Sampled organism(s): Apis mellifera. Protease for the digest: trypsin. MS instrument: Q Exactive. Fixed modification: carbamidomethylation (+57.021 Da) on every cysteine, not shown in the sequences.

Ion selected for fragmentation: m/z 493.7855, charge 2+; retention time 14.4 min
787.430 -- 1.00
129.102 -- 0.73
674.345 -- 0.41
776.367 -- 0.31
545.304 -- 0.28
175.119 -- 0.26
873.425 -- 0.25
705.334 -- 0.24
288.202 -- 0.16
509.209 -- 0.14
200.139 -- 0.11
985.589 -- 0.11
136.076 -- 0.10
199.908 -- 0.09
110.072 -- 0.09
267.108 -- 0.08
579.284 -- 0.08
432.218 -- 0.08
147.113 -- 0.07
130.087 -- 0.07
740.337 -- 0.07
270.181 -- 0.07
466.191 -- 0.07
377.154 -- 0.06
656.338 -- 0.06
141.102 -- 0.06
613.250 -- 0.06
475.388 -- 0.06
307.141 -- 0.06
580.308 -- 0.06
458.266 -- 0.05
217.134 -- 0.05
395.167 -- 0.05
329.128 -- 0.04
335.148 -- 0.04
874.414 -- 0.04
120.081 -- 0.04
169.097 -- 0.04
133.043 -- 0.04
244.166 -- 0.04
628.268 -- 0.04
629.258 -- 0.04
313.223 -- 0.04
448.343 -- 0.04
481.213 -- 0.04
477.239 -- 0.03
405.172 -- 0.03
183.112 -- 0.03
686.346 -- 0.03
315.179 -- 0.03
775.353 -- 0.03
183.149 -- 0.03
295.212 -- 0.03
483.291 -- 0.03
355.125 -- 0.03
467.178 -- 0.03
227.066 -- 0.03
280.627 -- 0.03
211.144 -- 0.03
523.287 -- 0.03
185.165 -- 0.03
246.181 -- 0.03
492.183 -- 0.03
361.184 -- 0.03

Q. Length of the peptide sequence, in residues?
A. 8 residues in total.

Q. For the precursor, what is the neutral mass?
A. Multiplying (m/z − 1.00728) by 2 gives a neutral mass of 985.556 Da.

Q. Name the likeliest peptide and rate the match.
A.
1. AKLEQEIR (99%)

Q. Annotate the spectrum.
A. 787.430 y6, 674.345 y5, 545.304 y4, 175.119 y1, 288.202 y2, 200.139 b2, 656.338 y5-H2O, 458.266 y7^2, 313.223 b3, 183.112 b2-NH3, 295.212 b3-H2O

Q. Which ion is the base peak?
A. Peak at m/z 787.430, assigned y6: the last 6 residues (LEQEIR), charge 1+.

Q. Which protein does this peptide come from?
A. Moesin/ezrin/radixin homolog 1 (LOC412799, A0A7M7LRJ2), residues 420 to 427.

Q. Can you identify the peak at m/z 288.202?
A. The peak at m/z 288.202 comes from y2, that is, the last 2 residues (IR), charge 1+.

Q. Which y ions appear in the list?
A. y1, y2, y4, y5, y6 and y7.